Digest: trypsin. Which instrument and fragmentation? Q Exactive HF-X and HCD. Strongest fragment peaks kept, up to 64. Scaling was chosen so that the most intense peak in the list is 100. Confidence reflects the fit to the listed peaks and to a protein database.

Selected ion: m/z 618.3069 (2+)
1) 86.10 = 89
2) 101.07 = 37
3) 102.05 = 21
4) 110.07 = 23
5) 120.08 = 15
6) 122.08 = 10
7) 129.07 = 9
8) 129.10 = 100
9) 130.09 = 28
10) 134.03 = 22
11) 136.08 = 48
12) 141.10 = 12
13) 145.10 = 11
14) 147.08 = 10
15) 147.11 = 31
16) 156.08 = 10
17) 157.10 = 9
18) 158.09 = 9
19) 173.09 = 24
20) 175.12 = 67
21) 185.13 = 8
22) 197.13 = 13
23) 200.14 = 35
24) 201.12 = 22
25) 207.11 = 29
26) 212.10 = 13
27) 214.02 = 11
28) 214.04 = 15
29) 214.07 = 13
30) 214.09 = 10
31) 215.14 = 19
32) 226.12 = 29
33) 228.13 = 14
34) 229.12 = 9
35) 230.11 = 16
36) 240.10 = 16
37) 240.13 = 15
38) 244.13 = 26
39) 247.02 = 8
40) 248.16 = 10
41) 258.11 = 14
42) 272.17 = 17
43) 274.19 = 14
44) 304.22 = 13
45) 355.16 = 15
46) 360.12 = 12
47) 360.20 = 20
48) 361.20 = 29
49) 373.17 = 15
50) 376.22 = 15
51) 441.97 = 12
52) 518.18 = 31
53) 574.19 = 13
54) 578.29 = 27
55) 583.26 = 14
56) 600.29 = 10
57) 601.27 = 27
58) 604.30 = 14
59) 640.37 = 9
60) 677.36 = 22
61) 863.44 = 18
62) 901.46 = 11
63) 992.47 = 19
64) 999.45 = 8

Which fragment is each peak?
- 147.11: y1 +K
- 248.16: y2 +T
- 376.22: y3 +Q
- 578.29: y5 +AM
- 677.36: y6 +V
- 863.44: y7 +W
- 992.47: y8 +E
- 244.13: b2 +DK
- 373.17: b3 +E
- 129.10: y1-H2O
- 130.09: y1-NH3
- 226.12: b2-H2O
- 355.16: b3-H2O
- 101.07: imm Q
- 102.05: imm E

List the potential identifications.
DKEWVAMQTK [99%]

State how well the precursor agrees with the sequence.
Calculated m/z 618.3081 implies an error of -1.9 ppm.